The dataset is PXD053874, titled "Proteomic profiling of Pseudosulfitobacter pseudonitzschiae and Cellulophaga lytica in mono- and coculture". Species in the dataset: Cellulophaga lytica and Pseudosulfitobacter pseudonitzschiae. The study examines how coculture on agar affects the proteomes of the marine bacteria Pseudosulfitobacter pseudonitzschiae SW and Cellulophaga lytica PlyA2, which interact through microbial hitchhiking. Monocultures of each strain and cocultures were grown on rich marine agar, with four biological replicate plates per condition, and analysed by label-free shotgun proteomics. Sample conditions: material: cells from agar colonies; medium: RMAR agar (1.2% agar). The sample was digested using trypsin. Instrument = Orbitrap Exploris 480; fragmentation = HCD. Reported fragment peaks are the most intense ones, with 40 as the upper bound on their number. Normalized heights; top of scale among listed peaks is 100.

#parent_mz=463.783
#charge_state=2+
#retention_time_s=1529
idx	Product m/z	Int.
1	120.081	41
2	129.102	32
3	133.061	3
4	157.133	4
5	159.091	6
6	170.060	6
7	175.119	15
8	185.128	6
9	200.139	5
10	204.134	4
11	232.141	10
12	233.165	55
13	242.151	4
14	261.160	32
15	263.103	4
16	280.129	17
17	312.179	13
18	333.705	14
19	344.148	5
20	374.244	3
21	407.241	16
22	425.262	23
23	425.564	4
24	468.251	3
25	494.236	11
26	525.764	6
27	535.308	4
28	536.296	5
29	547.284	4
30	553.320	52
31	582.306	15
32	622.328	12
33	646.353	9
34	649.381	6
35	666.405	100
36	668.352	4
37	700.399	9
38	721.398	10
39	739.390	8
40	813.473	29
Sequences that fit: {"LFLQIHR": "99%"}
Formula: C44H71N13O9; Bond coverage: 6 of 6; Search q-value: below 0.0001; Protein: Two component transcriptional regulator, LytTR family (Celly_1235, F0RGN4); Residues: 193-199; Protein's organism: Cellulophaga lytica; Neutral mass: 925.551 Da
Peak identities: 120.081 is F immonium, 175.119 is y1, 233.165 is a2, 242.151 is int LQ, 261.160 is b2, 312.179 is y2, 333.705 is y5 2+, 374.244 is b3, 407.241 is y6 2+, 425.262 is y3, 535.308 is y4-H2O, 536.296 is y4-NH3, 553.320 is y4, 649.381 is y5-NH3, 666.405 is y5, 813.473 is y6